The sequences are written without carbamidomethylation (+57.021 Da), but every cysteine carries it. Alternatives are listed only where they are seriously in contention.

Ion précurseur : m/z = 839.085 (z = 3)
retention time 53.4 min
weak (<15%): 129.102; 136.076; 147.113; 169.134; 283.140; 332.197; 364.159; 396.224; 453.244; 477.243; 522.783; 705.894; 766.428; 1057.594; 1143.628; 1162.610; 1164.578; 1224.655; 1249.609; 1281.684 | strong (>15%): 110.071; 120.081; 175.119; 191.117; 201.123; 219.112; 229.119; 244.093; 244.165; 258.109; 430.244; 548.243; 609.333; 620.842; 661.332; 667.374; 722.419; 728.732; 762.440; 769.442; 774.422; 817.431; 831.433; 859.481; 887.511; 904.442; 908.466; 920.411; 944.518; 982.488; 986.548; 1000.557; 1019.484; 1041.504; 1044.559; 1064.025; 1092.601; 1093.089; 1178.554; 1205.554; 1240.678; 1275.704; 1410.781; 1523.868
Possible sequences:
- TSSLYGCLASLLAHHSAQDLAGSR - 90%
Share of listed intensity explained: 15%
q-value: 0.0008
Protein: Hydroxymethylglutaryl-CoA synthase, mitochondrial (HMGCS2, Q2KIE6)
Neutral mass: 2514.233 Da
Termini: one end was not made by the enzyme
Assigned peaks: y1 +R (175.119) | y8 (817.431) | y9 +S (904.442) | y10 +H (1041.504) | y11 +H (1178.554) | y12 +A (1249.609) | y19 2+ (982.488) | y20 2+ +Y (1064.025) | b3-H2O (258.109) | H immonium (110.071) | Y immonium (136.076)

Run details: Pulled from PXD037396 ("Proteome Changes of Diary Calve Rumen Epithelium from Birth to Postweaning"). The sample was obtained from Bos taurus. The proteins were cleaved with trypsin. MS/MS on Q Exactive HF, fragmentation by HCD.